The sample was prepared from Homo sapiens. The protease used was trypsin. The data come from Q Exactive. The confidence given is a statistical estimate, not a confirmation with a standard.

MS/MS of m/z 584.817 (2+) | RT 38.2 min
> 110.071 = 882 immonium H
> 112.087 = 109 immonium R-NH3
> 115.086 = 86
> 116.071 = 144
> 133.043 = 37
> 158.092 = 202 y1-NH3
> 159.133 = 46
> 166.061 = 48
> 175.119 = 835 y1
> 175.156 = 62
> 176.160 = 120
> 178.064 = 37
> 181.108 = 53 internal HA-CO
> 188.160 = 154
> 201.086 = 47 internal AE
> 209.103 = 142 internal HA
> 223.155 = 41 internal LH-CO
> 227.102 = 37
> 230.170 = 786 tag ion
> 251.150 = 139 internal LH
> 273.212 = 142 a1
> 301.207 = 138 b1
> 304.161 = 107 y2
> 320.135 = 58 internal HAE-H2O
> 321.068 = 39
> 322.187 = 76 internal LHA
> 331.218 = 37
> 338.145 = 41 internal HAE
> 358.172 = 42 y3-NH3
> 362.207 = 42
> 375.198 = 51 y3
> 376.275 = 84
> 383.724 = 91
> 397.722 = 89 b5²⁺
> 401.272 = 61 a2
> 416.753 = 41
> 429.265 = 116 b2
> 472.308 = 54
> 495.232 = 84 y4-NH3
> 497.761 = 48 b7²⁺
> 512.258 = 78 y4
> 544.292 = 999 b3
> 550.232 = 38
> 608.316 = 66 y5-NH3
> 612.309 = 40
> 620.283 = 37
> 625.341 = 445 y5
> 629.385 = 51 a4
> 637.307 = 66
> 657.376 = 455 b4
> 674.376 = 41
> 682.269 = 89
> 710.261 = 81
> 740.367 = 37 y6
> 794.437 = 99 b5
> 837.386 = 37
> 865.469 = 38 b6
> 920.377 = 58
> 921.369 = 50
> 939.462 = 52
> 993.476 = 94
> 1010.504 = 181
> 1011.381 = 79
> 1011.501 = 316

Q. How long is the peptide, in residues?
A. The peptide is 8 residues long.

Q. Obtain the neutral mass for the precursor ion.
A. In daltons, 1167.619, from (m/z − 1.00728) × 2.

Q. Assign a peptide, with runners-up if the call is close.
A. [+229.1629]-AQDLHAER
Confidence: 99%

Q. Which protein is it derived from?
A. Prostaglandin E synthase 2 (PTGES2, Q9H7Z7), residues 82 to 89.

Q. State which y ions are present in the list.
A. y1, y2, y3, y4, y5 and y6.

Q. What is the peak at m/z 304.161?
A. Assignment for m/z 304.161: y2, i.e. the last 2 residues (ER), charge 1+.

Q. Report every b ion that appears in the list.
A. b1, b2, b3, b4, b5, b6 and b7.